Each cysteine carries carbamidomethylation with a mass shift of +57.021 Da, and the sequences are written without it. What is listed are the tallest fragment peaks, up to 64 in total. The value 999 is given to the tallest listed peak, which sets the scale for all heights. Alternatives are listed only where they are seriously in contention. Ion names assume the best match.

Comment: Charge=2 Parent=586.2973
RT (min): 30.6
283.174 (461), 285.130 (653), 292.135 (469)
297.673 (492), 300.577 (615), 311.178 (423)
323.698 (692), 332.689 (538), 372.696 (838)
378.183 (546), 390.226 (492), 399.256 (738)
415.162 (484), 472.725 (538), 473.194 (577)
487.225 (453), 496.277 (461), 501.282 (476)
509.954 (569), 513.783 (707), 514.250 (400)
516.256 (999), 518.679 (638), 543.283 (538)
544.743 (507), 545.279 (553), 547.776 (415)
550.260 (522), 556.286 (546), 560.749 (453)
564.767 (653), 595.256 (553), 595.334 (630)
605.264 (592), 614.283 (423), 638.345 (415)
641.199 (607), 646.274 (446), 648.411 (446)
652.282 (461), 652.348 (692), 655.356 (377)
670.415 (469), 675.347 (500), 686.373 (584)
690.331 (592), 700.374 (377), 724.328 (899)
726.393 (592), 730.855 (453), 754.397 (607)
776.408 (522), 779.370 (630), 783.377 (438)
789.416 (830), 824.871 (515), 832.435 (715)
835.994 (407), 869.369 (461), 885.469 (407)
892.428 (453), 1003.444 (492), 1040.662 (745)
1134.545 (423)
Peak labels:
516.256,y4
726.393,y6
638.345,b6-H2O
Proposed peptide: M(+15.99)VQAPIFHVN
How sure: 35%
Precursor neutral mass: 1170.580 Da

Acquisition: The study's record names Saccharomyces cerevisiae and Escherichia coli str. K-12 substr. W3110. The sample: extract: newly synthesised protein eluate (amino acid-blocked streptavidin beads). The digest was prepared with trypsin. The spectra were recorded on Bruker Daltonics timsTOF series.